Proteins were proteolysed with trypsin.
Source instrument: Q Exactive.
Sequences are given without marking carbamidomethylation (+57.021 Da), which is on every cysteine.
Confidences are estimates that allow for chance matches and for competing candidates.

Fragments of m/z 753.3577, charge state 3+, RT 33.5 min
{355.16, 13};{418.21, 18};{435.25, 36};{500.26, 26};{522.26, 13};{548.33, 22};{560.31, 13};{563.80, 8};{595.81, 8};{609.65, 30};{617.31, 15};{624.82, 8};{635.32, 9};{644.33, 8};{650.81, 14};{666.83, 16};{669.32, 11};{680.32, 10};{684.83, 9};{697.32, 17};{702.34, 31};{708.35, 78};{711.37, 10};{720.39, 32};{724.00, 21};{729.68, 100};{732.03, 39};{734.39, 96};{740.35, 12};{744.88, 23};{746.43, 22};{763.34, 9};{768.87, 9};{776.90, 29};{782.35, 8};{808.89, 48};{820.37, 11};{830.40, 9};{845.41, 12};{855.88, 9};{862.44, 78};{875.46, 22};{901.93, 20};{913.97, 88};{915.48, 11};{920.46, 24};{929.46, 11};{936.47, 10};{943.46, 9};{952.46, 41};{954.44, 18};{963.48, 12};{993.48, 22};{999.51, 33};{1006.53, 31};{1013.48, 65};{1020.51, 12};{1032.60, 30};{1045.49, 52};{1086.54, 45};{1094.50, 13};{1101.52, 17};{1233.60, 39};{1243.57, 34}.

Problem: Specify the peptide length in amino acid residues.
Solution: Peptide length = 19 residues.

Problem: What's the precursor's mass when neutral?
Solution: 2257.051 Da, found by subtracting 1.00728 from the m/z and multiplying the difference by 3.

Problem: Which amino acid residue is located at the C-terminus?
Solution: Arginine (R)

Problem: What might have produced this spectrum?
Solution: APGETWHM[Oxidation]VFSHQGEIPYR (strong, 95%)

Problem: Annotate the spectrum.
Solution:
b4 355.16
y3-NH3 418.21
y8++ 500.26
y4 548.33
y10++ 617.31
y11++ 666.83
y18+++ 729.68
parent-CH4SO+++ 732.03
y6 734.39
y12++ 740.35
y13-CH4SO++ 776.90
b14-H2O++ 782.35
y13++ 808.89
y7-NH3 845.41
b15++ 855.88
y7 862.44
y14++ 901.93
y15-CH4SO++ 920.46
y15-H2O++ 943.46
y15++ 952.46
y8 999.51
y17-CH4SO++ 1013.48
y17++ 1045.49
y9 1086.54
y10 1233.60